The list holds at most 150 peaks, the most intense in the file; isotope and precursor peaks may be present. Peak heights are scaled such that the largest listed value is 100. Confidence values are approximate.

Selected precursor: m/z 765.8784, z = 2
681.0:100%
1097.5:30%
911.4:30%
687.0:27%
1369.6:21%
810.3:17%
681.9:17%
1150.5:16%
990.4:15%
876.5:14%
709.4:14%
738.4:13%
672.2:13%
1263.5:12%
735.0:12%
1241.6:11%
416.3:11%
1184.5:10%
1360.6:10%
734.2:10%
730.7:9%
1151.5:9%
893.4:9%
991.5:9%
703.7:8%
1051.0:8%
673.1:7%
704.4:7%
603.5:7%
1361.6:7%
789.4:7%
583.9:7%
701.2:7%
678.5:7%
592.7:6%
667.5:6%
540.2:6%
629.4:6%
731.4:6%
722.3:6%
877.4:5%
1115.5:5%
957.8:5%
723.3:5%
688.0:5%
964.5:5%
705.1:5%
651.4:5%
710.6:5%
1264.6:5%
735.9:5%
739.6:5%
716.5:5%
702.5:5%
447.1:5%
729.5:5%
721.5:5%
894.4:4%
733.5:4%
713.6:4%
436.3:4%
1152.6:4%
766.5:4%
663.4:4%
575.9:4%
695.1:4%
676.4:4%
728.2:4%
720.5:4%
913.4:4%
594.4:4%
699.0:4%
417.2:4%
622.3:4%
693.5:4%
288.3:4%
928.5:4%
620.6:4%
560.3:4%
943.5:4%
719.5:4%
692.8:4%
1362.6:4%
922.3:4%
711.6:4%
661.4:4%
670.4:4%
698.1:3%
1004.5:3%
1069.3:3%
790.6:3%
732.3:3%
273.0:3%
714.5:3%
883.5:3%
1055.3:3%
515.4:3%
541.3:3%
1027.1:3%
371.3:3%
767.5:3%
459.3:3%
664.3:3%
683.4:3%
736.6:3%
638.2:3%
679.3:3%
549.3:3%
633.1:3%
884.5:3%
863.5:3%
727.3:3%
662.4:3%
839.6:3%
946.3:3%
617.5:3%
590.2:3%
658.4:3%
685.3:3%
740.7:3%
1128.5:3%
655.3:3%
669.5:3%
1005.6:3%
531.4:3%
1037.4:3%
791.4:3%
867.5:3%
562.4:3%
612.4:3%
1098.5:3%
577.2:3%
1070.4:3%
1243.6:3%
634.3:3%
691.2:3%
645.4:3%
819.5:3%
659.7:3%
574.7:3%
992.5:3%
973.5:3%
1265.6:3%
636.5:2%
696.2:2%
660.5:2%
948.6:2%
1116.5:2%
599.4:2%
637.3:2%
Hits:
1. (+57.02)-IPLC(+57.02)NSC(+57.02)NVQIR: high
PTMs: carbamidomethylation on the N-terminus, carbamidomethylation on C4 and carbamidomethylation on C7
Molecular formula: C62H107N21O20S2
Intensity explained: 30%
Cleavages seen: 10 of 11
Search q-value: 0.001
Source protein: PDZ and LIM domain protein Zasp (Zasp52, A1ZA47)
Species: Drosophila melanogaster
Measured neutral mass: 1529.742 Da
Stretches of unproven order: I11-R12
Ion assignments:
y3: 416.3
y3 M+1: 417.2
y4: 515.4
y5-NH3: 612.4
y5: 629.4
b5-NH3: 638.2
b5: 655.3
y11(2+): 681.0
y6: 789.4
y7: 876.5
y7 M+1: 877.4
y8: 990.4
y8 M+1: 991.5
b9-H2O: 1097.5
b9: 1115.5
b9 M+1: 1116.5
y9: 1150.5
y9 M+1: 1151.5
b10: 1243.6
y10: 1263.5
y10 M+1: 1264.6
y11: 1360.6
y11 M+1: 1361.6

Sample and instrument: Species of origin: Drosophila melanogaster. Sample conditions: material: brain (adult neurons); genotype: elavGS-driven polyPR (90-100 repeats) with GSTAP tag; treatment: bait: polyPR; extract: tandem affinity purification (GSTAP). Protease used: trypsin. Instrument = LTQ Orbitrap Velos; fragmentation = CID. Fragments were measured at unit resolution, so match them within 0.5 m/z.